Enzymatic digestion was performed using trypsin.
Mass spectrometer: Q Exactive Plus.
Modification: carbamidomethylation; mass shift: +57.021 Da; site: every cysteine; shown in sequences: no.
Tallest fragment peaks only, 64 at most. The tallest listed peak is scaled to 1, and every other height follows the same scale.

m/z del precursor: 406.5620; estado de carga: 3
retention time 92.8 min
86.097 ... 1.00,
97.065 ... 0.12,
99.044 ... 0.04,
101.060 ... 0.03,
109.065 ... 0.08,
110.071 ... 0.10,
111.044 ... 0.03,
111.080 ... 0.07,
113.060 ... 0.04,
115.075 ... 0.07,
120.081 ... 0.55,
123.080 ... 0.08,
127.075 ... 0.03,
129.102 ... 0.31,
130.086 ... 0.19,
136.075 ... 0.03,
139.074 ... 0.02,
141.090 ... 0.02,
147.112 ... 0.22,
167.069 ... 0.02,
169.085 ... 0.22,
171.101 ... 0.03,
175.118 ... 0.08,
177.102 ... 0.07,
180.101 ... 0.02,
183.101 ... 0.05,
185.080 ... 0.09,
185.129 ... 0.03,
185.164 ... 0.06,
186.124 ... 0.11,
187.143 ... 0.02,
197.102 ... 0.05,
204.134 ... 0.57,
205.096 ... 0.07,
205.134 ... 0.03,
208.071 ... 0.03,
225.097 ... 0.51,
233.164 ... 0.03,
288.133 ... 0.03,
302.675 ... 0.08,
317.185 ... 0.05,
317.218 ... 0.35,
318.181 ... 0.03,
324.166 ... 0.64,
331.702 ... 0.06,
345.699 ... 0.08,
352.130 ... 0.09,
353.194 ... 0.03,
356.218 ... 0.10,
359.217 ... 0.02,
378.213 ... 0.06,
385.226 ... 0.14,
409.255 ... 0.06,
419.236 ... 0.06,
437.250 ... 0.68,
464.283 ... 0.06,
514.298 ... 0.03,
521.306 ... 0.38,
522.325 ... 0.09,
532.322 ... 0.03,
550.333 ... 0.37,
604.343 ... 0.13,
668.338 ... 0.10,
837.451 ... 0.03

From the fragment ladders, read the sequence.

Taking the precursor at m/z 406.5620 with its charge of 3+, we get a neutral mass of 1216.664 Da.

y series, C-terminal residue first, counted from water plus a proton (19.018):
y1 147.112: +128.094 = K
y2 204.134: +57.022 = G
y3 317.218: +113.084 = L/I
y4 464.283: +147.065 = F
y5 521.306: +57.023 = G
y6 668.338: +147.032 = M(+15.99)
The last y ion falls 549.33 short of MH+, which corresponds to a stretch that the mass alone does not identify

With a proton (1.007) as the starting point, the b ladder from the N-terminus reads:
b2 225.097: +224.090 = maybe H + S; order not shown
b3 324.166: +99.069 = V
b4 437.250: +113.084 = L/I
b5 550.333: +113.083 = L/I

The steps fix <224.090>VLLM[Oxidation]GFLGK, where a mass stands for residues that they leave open. L is written for L/I.

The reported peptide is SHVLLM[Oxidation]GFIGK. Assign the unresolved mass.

SH weighs 224.091, for the gap of 224.090.
Its calculated mass is 1216.664 Da, and the precursor gives 1216.664.

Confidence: 0.99
What each peak is:
* 86.097 = L/I immonium
* 110.071 = H immonium
* 120.081 = F immonium
* 129.102 = y1-H2O+
* 130.086 = y1-NH3+
* 147.112 = y1+
* 177.102 = internal GF-CO
* 186.124 = y2-H2O+
* 197.102 = a2+
* 204.134 = y2+
* 205.096 = internal GF
* 225.097 = b2+
* 317.218 = y3+
* 318.181 = internal GFI
* 324.166 = b3+
* 352.130 = internal M[Oxidation]GF
* 385.226 = precursor-CH4SO+++
* 409.255 = a4+
* 419.236 = b4-H2O+
* 437.250 = b4+
* 464.283 = y4+
* 521.306 = y5+
* 532.322 = b5-H2O+
* 550.333 = b5+
* 604.343 = y6-CH4SO+
* 668.338 = y6+